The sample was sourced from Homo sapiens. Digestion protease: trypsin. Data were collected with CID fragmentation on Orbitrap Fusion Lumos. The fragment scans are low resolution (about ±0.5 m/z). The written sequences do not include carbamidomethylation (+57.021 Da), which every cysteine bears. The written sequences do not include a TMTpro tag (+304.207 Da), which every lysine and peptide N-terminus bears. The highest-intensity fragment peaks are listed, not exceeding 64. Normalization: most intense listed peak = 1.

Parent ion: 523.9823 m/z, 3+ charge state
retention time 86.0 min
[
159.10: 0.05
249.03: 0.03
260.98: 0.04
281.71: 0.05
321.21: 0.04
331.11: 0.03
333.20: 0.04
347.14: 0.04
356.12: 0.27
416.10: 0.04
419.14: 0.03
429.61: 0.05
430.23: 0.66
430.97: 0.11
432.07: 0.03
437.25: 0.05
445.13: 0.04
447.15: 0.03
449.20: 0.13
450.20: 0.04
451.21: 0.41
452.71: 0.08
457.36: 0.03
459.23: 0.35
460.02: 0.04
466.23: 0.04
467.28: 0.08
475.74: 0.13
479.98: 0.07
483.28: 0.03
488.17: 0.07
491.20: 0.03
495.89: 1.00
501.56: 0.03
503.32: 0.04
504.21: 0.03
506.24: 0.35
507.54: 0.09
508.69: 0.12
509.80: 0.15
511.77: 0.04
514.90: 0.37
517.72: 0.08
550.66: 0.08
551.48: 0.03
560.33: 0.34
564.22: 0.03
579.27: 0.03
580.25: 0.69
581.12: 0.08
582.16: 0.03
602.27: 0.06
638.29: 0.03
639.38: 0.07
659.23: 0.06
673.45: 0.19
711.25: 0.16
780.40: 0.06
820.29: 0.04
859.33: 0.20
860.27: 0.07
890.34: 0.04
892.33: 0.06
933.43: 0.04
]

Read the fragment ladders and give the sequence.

The precursor ion (m/z 523.9823, charge 3+) has a neutral mass of 1568.925 Da.

y series from the C-terminal end, starting value H2O + H+ (19.018):
y1 451.21: +432.19 = K(+304.21)
y2 580.25: +129.04 = E
y3 711.25: +131.00 = M
MH+ exceeds the last y ion by 858.68, corresponding to an unread stretch

b series | from N-terminus | start H+ (1.007):
b 602.27: +601.26 = a gap consistent with C(+57.02) + H, after taking off the terminal +304.21
b 673.45: +71.18 = A
b 859.33: +185.88 = W
Gap from the last b ion to MH+ - H2O: 692.59 = an unread stretch

These steps get as far as <gap 601.26>AWMEK, leaving the gaps open.

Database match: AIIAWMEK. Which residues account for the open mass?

Gap 601.26 -> [TMTpro]-AII (601.412)
Peptide mass: 1568.925 Da (calculated).

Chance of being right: 98%
Peak identities: immonium W at 159.10, y3++ at 356.12, b5++ at 430.23, y4++ at 449.20, y1 at 451.21, y5-H2O++ at 475.74, b6++ at 495.89, b7++ at 560.33, y2 at 580.25, y2 13C at 581.12, b3 at 602.27, b4 at 673.45, y3 at 711.25, b5 at 859.33, b5 13C at 860.27